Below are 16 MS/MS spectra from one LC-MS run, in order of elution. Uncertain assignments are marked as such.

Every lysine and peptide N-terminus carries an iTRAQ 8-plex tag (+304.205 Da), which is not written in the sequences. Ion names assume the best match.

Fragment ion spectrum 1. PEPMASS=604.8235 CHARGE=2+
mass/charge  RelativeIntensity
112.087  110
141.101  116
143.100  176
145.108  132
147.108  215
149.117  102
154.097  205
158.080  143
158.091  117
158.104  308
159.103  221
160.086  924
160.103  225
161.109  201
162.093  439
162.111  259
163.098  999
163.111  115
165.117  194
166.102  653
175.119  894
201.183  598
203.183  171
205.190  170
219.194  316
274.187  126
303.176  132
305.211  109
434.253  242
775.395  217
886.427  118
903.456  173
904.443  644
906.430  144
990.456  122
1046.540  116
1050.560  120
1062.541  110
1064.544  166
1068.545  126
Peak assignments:
- y_1, 175.119
- y_6, 775.395
- b_1, 434.253
- y_1-NH3, 158.091
- R-NH3 immonium, 112.087
- cleaved tag, 305.211
Best match: ETIEQER - weak

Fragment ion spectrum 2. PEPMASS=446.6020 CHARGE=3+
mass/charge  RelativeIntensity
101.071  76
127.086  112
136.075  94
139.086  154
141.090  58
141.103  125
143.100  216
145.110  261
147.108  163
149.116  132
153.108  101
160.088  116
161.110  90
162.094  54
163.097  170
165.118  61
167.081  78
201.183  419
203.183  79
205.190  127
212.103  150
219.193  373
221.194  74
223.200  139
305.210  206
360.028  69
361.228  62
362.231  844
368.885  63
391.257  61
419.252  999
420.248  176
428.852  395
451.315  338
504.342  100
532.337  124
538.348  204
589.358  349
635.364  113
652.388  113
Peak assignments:
- y_1, 451.315
- y_2, 538.348
- y_3, 652.388
- b_1, 419.252
- b_2, 532.337
- b_3, 589.358
- y_3-NH3, 635.364
- a_1, 391.257
- a_2, 504.342
- cleaved tag, 305.210
Best match: NLGPNSK - very strong
Formula: C44[13C]14H100N16[15N]2O17
Calculated monoisotopic mass: 1336.7924 Da
Error: -6.2 ppm
Order taken from the database: none

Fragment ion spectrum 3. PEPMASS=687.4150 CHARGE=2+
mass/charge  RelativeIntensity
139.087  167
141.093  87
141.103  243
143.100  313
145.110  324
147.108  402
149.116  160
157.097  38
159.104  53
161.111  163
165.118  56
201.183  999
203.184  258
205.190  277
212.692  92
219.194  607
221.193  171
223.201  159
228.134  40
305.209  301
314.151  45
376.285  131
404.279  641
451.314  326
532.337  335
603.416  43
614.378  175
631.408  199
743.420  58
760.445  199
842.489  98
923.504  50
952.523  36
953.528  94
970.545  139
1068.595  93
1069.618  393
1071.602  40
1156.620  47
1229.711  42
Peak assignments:
- y_1, 451.314
- y_2, 614.378
- y_4, 842.489
- y_6, 970.545
- b_1, 404.279
- b_3, 532.337
- b_5, 760.445
- b_6, 923.504
- y_6-NH3, 953.528
- a_1, 376.285
- cleaved tag, 305.209
Best match: VAGDLYK - strong
Formula: C49[13C]14H104N14[15N]2O17
Calculated monoisotopic mass: 1372.8176 Da
Error: -1.5 ppm
Order taken from the database: A2-G3, D4-L5

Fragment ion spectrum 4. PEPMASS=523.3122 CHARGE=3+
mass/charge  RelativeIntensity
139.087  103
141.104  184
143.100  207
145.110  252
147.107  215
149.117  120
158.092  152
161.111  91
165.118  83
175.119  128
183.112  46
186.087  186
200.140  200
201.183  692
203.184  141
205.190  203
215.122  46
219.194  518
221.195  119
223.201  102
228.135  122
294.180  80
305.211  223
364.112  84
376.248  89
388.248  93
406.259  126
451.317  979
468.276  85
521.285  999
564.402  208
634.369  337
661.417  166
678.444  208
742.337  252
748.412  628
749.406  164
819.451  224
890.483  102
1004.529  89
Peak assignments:
- y_1, 451.317
- y_2, 564.402
- y_3, 678.444
- b_1, 406.259
- b_2, 521.285
- b_3, 634.369
- b_4, 748.412
- b_5, 819.451
- b_6, 890.483
- b_7, 1004.529
- y_3-NH3, 661.417
- internal-NA-CO, 158.092
- internal-NA, 186.087
- internal-LN-CO, 200.140
- internal-LN, 228.135
- cleaved tag, 305.211
Best match: TDLNAANLK - very strong
Formula: C54[13C]14H118N18[15N]2O21
Calculated monoisotopic mass: 1566.9191 Da
Error: -2.7 ppm
Order taken from the database: none

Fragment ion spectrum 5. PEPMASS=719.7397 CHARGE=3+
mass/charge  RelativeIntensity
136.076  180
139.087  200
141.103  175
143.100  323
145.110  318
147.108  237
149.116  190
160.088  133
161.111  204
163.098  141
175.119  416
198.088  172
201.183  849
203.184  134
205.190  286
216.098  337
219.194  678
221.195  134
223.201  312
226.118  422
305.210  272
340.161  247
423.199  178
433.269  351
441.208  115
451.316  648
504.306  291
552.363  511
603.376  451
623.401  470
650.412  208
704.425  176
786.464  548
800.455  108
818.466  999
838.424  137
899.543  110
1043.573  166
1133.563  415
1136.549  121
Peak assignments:
- y_1, 451.316
- y_2, 552.363
- y_3, 623.401
- y_4, 786.464
- y_5, 899.543
- b_1, 433.269
- b_2, 504.306
- b_3, 603.376
- b_4, 704.425
- b_5, 818.466
- b_7, 1043.573
- b_5-H2O, 800.455
- internal-TN-H2O, 198.088
- internal-TN, 216.098
- internal-PQ, 226.118
- internal-NPQ, 340.161
- internal-TNPQ, 441.208
- Y immonium, 136.076
- cleaved tag, 305.210
Best match: QAVTNPQNTLYATK - very strong
Formula: C81[13C]14H157N25[15N]2O29
Calculated monoisotopic mass: 2156.2051 Da
Error: -3.6 ppm
Species: Acanthochromis polyacanthus
Order taken from the database: P6-Q7, N8-T9

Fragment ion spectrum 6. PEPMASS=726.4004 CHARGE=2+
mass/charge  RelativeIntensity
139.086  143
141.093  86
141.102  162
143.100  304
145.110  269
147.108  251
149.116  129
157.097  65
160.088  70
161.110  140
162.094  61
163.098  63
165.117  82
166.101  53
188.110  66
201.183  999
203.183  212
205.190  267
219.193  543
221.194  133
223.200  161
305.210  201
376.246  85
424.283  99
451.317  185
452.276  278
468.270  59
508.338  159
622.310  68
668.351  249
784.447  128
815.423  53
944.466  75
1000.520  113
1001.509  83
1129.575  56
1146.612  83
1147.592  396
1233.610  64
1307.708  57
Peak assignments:
- y_1, 451.317
- y_2, 508.338
- y_4, 784.447
- y_6, 1000.520
- b_1, 452.276
- b_3, 668.351
- b_4, 815.423
- b_5, 944.466
- a_1, 424.283
- cleaved tag, 305.210
Best match: FTDFEGK - very strong
Formula: C53[13C]14H102N14[15N]2O19
Calculated monoisotopic mass: 1450.7918 Da
Error: -3.8 ppm
Order taken from the database: T2-D3

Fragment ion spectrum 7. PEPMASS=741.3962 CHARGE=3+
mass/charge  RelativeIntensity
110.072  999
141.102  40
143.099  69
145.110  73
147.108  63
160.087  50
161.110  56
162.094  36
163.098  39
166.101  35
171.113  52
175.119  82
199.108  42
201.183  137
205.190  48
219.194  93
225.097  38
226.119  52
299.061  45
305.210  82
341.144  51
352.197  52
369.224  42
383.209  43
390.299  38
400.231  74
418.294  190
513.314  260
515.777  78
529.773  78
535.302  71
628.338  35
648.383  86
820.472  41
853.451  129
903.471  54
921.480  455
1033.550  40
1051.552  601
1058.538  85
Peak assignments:
- y_1, 175.119
- y_3, 400.231
- y_4, 513.314
- y_5, 628.338
- y_7, 853.451
- y_9, 1051.552
- b_2, 535.302
- b_3, 648.383
- b_6, 921.480
- b_7, 1058.538
- b_7^2, 529.773
- y_9-H2O, 1033.550
- b_6-H2O, 903.471
- internal-PT-CO, 171.113
- internal-PT, 199.108
- internal-PQ, 226.119
- internal-PQD, 341.144
- H immonium, 110.072
- cleaved tag, 305.210
Best match: TEITGDHIPTPQDLPQR - very strong
Formula: C89[13C]7H156N27[15N]O32
Calculated monoisotopic mass: 2221.1646 Da
Error: +1.0 ppm
Species: Acanthochromis polyacanthus
Order taken from the database: T1-E2, T4-D6, P9-T10, P11-Q12, P15-Q16

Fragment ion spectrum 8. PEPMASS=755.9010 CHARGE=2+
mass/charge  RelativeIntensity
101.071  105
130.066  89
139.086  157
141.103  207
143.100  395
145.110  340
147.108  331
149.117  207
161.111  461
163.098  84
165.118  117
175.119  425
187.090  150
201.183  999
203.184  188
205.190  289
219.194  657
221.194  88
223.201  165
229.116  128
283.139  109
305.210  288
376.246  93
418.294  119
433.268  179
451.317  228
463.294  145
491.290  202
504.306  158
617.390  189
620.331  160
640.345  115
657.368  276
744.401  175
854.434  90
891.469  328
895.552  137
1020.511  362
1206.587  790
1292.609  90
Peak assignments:
- y_1, 175.119
- y_6, 657.368
- y_7, 744.401
- y_8, 891.469
- y_9, 1020.511
- b_1, 491.290
- b_2, 620.331
- b_4, 854.434
- y_6-NH3, 640.345
- a_1, 463.294
- internal-PGQ, 283.139
- Q immonium, 101.071
- cleaved tag, 305.210
Best match: WEFSPGQSLR - very strong
Formula: C62[13C]7H103N18[15N]O19
Calculated monoisotopic mass: 1509.7883 Da
Error: -0.6 ppm
Order taken from the database: P5-L9

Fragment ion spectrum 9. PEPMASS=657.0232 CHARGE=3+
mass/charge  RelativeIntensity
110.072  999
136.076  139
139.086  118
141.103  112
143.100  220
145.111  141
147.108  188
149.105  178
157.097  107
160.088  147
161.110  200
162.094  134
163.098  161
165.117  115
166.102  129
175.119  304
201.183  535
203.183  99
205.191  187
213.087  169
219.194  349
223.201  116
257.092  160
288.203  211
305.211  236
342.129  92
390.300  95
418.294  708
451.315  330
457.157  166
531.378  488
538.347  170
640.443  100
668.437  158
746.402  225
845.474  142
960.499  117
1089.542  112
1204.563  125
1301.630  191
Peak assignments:
- y_1, 175.119
- y_2, 288.203
- y_6, 746.402
- y_7, 845.474
- y_8, 960.499
- y_9, 1089.542
- y_10, 1204.563
- y_11, 1301.630
- b_1, 418.294
- b_2, 531.378
- b_3, 668.437
- a_1, 390.300
- a_3, 640.443
- internal-PD, 213.087
- internal-PDE, 342.129
- internal-PDED, 457.157
- H immonium, 110.072
- cleaved tag, 305.211
Best match: LIHPDEDVSLEELR - very strong
Formula: C79[13C]7H141N22[15N]O29
Calculated monoisotopic mass: 1968.0471 Da
Error: +0.4 ppm
Order taken from the database: S9-E12

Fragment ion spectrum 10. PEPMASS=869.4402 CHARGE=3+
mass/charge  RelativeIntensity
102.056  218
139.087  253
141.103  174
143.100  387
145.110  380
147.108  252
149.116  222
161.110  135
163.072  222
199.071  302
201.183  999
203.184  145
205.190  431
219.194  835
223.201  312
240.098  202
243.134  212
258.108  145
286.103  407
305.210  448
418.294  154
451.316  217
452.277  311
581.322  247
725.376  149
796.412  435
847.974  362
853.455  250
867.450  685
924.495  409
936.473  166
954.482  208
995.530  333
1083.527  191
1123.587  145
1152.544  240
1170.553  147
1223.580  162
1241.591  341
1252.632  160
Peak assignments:
- y_2, 163.072
- y_5, 853.455
- y_6, 924.495
- y_7, 995.530
- y_8, 1123.587
- y_9, 1252.632
- b_1, 452.277
- b_2, 581.322
- b_4, 725.376
- b_5, 796.412
- b_6, 867.450
- b_7, 954.482
- b_8, 1083.527
- b_9, 1170.553
- b_10, 1241.591
- b_7-H2O, 936.473
- b_9-H2O, 1152.544
- b_10-H2O, 1223.580
- internal-EQ-H2O, 240.098
- internal-LE, 243.134
- internal-EQ, 258.108
- E immonium, 102.056
- cleaved tag, 305.210
Best match: FEGSAASESALEQAAKEESG - very strong
Formula: C96[13C]14H176N28[15N]2O42
Calculated monoisotopic mass: 2605.2969 Da
Error: +0.7 ppm
Species: Acanthochromis polyacanthus
Order taken from the database: G3-S4, K16-E18, S19-G20

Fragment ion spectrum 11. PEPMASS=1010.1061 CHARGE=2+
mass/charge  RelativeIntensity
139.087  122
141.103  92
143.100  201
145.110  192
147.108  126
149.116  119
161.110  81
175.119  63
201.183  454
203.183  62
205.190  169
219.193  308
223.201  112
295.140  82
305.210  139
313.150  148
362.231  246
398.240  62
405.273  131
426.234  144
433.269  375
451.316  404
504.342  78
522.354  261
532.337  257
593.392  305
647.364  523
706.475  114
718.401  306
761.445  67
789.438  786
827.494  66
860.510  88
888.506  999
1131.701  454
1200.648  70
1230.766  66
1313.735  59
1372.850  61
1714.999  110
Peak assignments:
- y_1, 451.316
- y_2, 522.354
- y_3, 593.392
- y_4, 706.475
- y_8, 1131.701
- y_9, 1230.766
- y_11, 1372.850
- b_1, 362.231
- b_2, 433.269
- b_3, 532.337
- b_4, 647.364
- b_5, 718.401
- b_6, 789.438
- b_7, 888.506
- b_10, 1200.648
- b_11, 1313.735
- a_2, 405.273
- a_3, 504.342
- a_6, 761.445
- a_7, 860.510
- internal-PTN-H2O, 295.140
- internal-PTN, 313.150
- internal-PTNI, 426.234
- cleaved tag, 305.210
Best match: GAVDAAVPTNIIAAK - very strong
Formula: C76[13C]14H155N23[15N]2O26
Calculated monoisotopic mass: 2018.1985 Da
Error: -0.4 ppm
Order taken from the database: P8-N10

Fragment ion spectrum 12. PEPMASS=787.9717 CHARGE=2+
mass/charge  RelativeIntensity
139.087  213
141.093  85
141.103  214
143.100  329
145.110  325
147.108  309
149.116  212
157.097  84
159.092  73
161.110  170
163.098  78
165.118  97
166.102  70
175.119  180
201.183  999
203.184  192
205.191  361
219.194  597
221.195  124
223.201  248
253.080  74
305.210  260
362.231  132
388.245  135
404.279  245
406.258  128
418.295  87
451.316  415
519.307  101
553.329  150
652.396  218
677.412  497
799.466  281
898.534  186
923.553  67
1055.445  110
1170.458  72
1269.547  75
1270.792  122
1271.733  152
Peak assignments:
- y_1, 451.316
- y_3, 677.412
- y_5, 923.553
- b_1, 406.258
- b_2, 553.329
- b_3, 652.396
- b_4, 799.466
- b_5, 898.534
- cleaved tag, 305.210
Best match: TFVFVPEK - very strong
Formula: C62[13C]14H119N15[15N]2O18
Calculated monoisotopic mass: 1573.9329 Da
Error: -2.6 ppm
Order taken from the database: P6-E7

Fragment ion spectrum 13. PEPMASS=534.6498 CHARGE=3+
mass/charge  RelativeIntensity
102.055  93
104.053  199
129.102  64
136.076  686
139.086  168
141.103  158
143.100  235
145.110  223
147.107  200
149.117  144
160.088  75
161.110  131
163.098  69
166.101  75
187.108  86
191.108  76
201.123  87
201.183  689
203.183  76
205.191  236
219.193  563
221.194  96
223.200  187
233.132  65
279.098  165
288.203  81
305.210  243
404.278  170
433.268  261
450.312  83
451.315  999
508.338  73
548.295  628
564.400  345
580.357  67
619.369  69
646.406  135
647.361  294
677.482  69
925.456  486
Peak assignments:
- y_1, 451.315
- y_2, 564.400
- y_3, 677.482
- b_1, 433.268
- b_2, 548.295
- b_3, 647.361
- b_5, 925.456
- a_3, 619.369
- internal-YD, 279.098
- Y immonium, 136.076
- cleaved tag, 305.210
Best match: QDVYDLLK - very strong
Formula: C59[13C]14H120N16[15N]2O21
Calculated monoisotopic mass: 1600.9286 Da
Error: -0.6 ppm
Species: Acanthochromis polyacanthus
Order taken from the database: Y4-D5

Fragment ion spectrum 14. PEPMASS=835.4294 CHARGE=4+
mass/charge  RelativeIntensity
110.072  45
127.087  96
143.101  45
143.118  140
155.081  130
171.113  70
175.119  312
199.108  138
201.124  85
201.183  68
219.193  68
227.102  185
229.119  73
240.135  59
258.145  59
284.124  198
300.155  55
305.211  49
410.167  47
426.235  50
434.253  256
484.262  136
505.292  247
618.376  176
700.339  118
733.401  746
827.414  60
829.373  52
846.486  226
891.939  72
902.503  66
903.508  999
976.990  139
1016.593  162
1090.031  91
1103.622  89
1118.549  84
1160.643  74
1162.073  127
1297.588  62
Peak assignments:
- y_1, 175.119
- y_4, 484.262
- y_6, 700.339
- y_7, 829.373
- y_11, 1297.588
- y_14^2, 827.414
- y_15^2, 891.939
- y_17^2, 976.990
- y_19^2, 1090.031
- y_20^2, 1118.549
- y_21^2, 1162.073
- b_1, 434.253
- b_2, 505.292
- b_3, 618.376
- b_4, 733.401
- b_5, 846.486
- b_6, 903.508
- b_7, 1016.593
- b_8, 1103.622
- b_9, 1160.643
- internal-GP-CO, 127.087
- internal-LG-CO, 143.118
- internal-GP, 155.081
- internal-LG, 171.113
- internal-PE-CO, 199.108
- internal-IS, 201.124
- internal-PE, 227.102
- internal-LD, 229.119
- internal-GIS-H2O, 240.135
- internal-GIS, 258.145
- internal-GPE, 284.124
- internal-ALD, 300.155
- H immonium, 110.072
- cleaved tag, 305.211
Best match: EALDLGISGPEGIEISRPEELESEATHR - very strong
Formula: C135[13C]7H232N39[15N]O52
Calculated monoisotopic mass: 3337.6944 Da
Error: -1.8 ppm
Species: Acanthochromis polyacanthus
Order taken from the database: P10-E11, G12-I13, I15-R17, P18-L21, S23-E24, A25-H27

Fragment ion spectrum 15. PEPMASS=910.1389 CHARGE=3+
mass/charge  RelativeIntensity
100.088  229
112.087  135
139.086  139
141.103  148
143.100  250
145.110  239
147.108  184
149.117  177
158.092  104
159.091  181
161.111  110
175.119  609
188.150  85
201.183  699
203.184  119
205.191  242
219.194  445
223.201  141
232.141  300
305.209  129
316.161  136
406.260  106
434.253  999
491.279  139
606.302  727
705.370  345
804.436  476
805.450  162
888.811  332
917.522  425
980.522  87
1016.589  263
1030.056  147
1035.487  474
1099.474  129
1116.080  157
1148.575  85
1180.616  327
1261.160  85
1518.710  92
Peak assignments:
- y_1, 175.119
- y_10, 1099.474
- b_1, 434.253
- b_2, 491.279
- b_3, 606.302
- b_4, 705.370
- b_5, 804.436
- b_6, 917.522
- b_7, 1016.589
- y_1-NH3, 158.092
- y_10-CH4SO, 1035.487
- a_1, 406.260
- R-NH3 immonium, 112.087
- W immonium, 159.091
Best match: EGDVVIVLTGWRPGSGYTNTM(ox)R - strong
Formula: C112[13C]7H190N33[15N]O37S
Calculated monoisotopic mass: 2727.3957 Da
Error: -0.3 ppm
Order taken from the database: L8-R12, P13-M21

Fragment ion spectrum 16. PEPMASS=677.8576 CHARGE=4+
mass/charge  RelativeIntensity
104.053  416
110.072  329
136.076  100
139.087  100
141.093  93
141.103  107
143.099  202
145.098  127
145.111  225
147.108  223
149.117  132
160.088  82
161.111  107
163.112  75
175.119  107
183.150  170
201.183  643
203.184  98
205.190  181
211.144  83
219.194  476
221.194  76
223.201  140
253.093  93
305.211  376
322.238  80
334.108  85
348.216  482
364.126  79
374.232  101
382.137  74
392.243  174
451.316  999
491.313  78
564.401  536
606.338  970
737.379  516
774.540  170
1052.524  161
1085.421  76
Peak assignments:
- y_1, 451.316
- y_2, 564.401
- y_4, 774.540
- b_1, 392.243
- b_2, 491.313
- b_3, 606.338
- b_4, 737.379
- b_7, 1052.524
- internal-PI-CO, 183.150
- internal-PI, 211.144
- internal-HD, 253.093
- internal-SDM, 334.108
- internal-EHD-H2O, 364.126
- internal-EHD, 382.137
- M immonium, 104.053
- H immonium, 110.072
- cleaved tag, 305.211
Best match: SVDMLSDMLQEHDEPILK - strong
Formula: C103[13C]14H194N28[15N]2O38S2
Calculated monoisotopic mass: 2707.4022 Da
Error: -0.3 ppm
Order taken from the database: L5-D7, M8-E14, P15-I16

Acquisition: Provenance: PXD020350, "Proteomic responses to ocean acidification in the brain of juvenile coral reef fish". The sample was sourced from Acanthochromis polyacanthus. The protease here was trypsin. MS instrument: Q Exactive HF.